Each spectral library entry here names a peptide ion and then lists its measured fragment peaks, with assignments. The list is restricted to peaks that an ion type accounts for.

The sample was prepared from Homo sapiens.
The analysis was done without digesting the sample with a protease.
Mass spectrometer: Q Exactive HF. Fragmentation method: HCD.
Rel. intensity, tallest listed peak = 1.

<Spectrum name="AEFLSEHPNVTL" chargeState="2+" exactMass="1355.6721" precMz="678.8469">
<mass>102.06 110.07 120.08 132.10 173.09 173.13 186.12 201.09 201.12 212.10 214.12 215.14 233.15 233.17 235.12 249.12 261.16 267.11 277.12 311.17 320.16 336.13 348.16 348.19 354.14 412.22 433.25 448.23 461.24 467.23 525.30 543.31 548.27 569.80 659.30 662.36 786.38 809.42 814.37 878.44 896.45 991.52 997.48 1009.53 1025.47 1096.54 1124.54 1138.59 1139.59 1156.60 1207.58 1225.59</mass>
<h>0.140 0.110 0.748 0.252 0.691 0.013 0.012 1.000 0.046 0.077 0.012 0.085 0.514 0.211 0.044 0.027 0.095 0.025 0.031 0.109 0.026 0.029 0.414 0.014 0.098 0.056 0.034 0.025 0.028 0.053 0.020 0.196 0.015 0.012 0.012 0.034 0.045 0.022 0.098 0.067 0.272 0.015 0.018 0.142 0.117 0.080 0.121 0.017 0.018 0.137 0.029 0.016</h>
<ion>"imm(E)" "imm(H)" "imm(F)" "y1" "a2" "internal LS-CO" "internal NV-CO" "b2" "internal LS" "internal PN" "internal NV" "y2-H2O" "y2" "internal FL-CO" "internal HP" "internal EF-CO" "internal FL" "internal EH" "internal EF" "internal PNV" "a3" "internal SEH-H2O" "b3" "internal FLS" "internal SEH" "internal PNVT" "a4" "internal HPNV" "b4" "internal LSEH" "y5-H2O" "y5" "b5" "y10-H2O(2+)" "b6-H2O" "y6-H2O" "a7" "y7" "b7" "y8-H2O" "y8" "y9-H2O" "a9" "y9" "b9" "a10" "b10" "y10-H2O" "y10-H2O isotope" "y10" "b11-H2O" "b11"</ion>
</Spectrum>
Certainty: 99%

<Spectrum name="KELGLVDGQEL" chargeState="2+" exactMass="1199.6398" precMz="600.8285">
<mass>84.05 84.08 86.10 88.04 101.07 101.11 102.06 132.10 230.15 240.13 243.13 258.15 261.14 284.20 300.16 301.11 315.13 353.22 371.19 371.23 383.27 385.21 400.18 413.24 428.25 430.16 513.34 541.34 612.41 640.40 755.43 812.45 923.49 940.51 1069.55</mass>
<h>0.404 1.000 0.846 0.037 0.193 0.039 0.314 0.414 0.026 0.078 0.560 0.076 0.061 0.030 0.024 0.078 0.034 0.050 0.039 0.094 0.025 0.024 0.029 0.028 0.055 0.042 0.033 0.213 0.039 0.175 0.106 0.039 0.031 0.130 0.053</h>
<ion>"imm(E-H2O)" "imm(K-NH3)" "imm(L/I)" "imm(D)" "imm(Q)" "a1" "imm(E)" "y1" "a2" "b2-H2O" "y2-H2O" "b2" "y2" "internal LGL" "internal ELG" "internal DGQ" "internal GQE" "b3-H2O" "y3-H2O" "b3" "internal LGLV" "internal GLVD" "internal VDGQ" "internal ELGL" "b4" "internal DGQE" "a5" "b5" "a6" "b6" "b7" "b8" "b9-NH3" "b9" "b10"</ion>
</Spectrum>
Certainty: 99%

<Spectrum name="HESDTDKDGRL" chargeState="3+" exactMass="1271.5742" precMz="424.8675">
<mass>88.04 101.11 102.06 110.07 112.09 239.11 249.10 267.11 271.18 286.16 294.68 345.22 352.19 393.71 402.72 418.86 460.25 469.17 503.74 552.21 559.26 568.26 570.21 588.35 685.24 703.38</mass>
<h>0.183 0.043 0.108 1.000 0.045 0.181 0.060 0.343 0.044 0.108 0.101 0.347 0.039 0.095 0.208 0.084 0.617 0.313 0.069 0.052 0.063 0.096 0.087 0.182 0.089 0.085</h>
<ion>"imm(D)" "imm(K)" "imm(E)" "imm(H)" "imm(R-NH3)" "a2" "b2-H2O" "b2" "y2-NH3" "y5-NH3(2+)" "y5(2+)" "y3" "y6(2+)" "y7-H2O(2+)" "y7(2+)" "parent-H2O(3+)" "y4" "b4" "y9(2+)" "b5-H2O" "y10-H2O(2+)" "y10(2+)" "b5" "y5" "b6" "y6"</ion>
</Spectrum>
Certainty: 99%